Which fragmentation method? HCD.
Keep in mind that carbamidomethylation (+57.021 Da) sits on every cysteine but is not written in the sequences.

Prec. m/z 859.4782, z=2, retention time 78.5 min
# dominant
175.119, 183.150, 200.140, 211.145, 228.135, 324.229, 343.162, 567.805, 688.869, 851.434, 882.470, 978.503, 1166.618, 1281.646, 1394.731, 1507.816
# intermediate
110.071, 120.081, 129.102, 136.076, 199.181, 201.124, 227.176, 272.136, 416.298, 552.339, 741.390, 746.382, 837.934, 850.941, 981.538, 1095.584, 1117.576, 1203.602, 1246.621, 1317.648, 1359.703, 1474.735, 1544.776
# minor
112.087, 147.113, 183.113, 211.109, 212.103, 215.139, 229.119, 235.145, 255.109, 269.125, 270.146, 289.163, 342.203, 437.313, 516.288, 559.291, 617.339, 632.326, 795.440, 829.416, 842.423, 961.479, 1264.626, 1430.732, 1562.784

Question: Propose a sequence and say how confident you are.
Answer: PILLDANVSTYDKIR (high, 99%)

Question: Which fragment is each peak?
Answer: y12-H2O²⁺ at 688.869 | b2 at 211.145 | a2 at 183.150 | y1 at 175.119 | y11 at 1281.646 | b3 at 324.229 | y7 at 882.470 | y10 at 1166.618 | y12 at 1394.731 | y13 at 1507.816 | y3 at 416.298 | y9 at 1095.584 | y8 at 981.538 | internal-IL-CO at 199.181 | imm. Y at 136.076 | internal-LD-CO at 201.124 | internal-IL at 227.176 | b5 at 552.339 | internal-LD at 229.119 | internal-LLD at 342.203 | b4 at 437.313 | y6 at 795.440 | y11-NH3 at 1264.626 | imm. R-NH3 at 112.087 | y11-H2O²⁺ at 632.326